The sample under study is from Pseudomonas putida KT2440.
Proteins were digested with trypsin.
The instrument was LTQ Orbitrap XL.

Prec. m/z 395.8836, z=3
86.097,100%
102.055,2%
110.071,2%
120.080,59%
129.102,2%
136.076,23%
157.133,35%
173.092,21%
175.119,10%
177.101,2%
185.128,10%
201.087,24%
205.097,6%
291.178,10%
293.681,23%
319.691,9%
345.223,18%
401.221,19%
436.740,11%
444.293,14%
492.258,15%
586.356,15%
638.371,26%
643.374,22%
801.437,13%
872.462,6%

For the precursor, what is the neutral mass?
Result 1184.629 Da; calc: (m/z − 1.00728) × 3.

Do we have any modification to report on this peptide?
No reportable modification.

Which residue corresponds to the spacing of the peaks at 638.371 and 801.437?
Peak-to-peak difference 163.066; matches tyrosine (Y), residue mass 163.063.

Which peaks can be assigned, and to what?
175.119 (y1 +R) | 345.223 (y3 +GI) | 444.293 (y4 +V) | 291.178 (y5^2 +H) | 638.371 (y6 +G) | 319.691 (y6^2) | 801.437 (y7 +Y) | 401.221 (y7^2) | 872.462 (y8 +A) | 436.740 (y8^2) | 185.128 (b2 +LA) | 492.258 (y9-18^2) | 157.133 (a2) | 173.092 (internal AE-28) | 201.087 (internal AE) | 86.097 (imm. L/I) | 102.055 (imm. E) | 110.071 (imm. H) | 136.076 (imm. Y)

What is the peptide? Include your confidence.
LAEAYGHVGIR, 0.99

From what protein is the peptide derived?
Acetolactate synthase (ilvI, Q88DY8), residues 509 to 519.

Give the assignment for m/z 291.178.
The peak at m/z 291.178 comes from y5^2, that is, the last 5 residues (HVGIR), charge 2+.

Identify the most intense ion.
Ion imm. L/I is the peak at m/z 86.097: the immonium ion of leucine or isoleucine.

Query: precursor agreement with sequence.
Since the calculated m/z is 395.8840, the error works out to -1.0 ppm.